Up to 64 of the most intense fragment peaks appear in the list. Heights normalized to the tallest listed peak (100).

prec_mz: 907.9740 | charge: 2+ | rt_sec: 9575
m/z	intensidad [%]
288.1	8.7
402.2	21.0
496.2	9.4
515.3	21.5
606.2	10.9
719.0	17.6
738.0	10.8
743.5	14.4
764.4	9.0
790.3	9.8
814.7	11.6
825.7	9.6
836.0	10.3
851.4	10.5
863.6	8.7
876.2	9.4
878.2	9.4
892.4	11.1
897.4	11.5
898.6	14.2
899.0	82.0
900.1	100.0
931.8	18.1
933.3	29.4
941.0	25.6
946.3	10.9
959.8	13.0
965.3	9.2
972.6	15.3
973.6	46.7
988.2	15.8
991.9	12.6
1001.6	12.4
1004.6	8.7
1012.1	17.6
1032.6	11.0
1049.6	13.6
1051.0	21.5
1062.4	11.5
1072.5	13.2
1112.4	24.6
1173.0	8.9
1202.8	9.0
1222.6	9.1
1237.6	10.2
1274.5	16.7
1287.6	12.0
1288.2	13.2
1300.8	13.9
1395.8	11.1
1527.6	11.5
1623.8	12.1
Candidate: TVELIGTEGTADILNIR - 99%
Modified residues: none; Theoretical neutral mass: 1813.9785 Da; Share of listed intensity explained: 33%; Backbone bonds with an ion: 7 of 16; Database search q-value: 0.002; Taxon: Desulfobacula toluolica; Neutral mass: 1813.933 Da; Residues whose order the peaks leave open: T1-G6, T7-E8, G9-T10, D12-I13, I16-R17
Matched peaks: 288.1 y2; 402.2 y3; 515.3 y4; 743.5 y6; 814.7 y7; 972.6 y9; 1202.8 y11; 1001.6 b10; 1072.5 b11; 1300.8 b13; 1395.8 b14-H2O; 1623.8 b16-NH3; 973.6 a10; 899.0 precursor-H2O^2

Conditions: Organism of origin: Desulfobacula toluolica Tol2. Sample details: strain: Tol2; material: cells. The peptides come from proteins digested with trypsin. Acquisition was done on Bruker Daltonics amaZon series. Expect fragment mass errors of up to 0.5 m/z.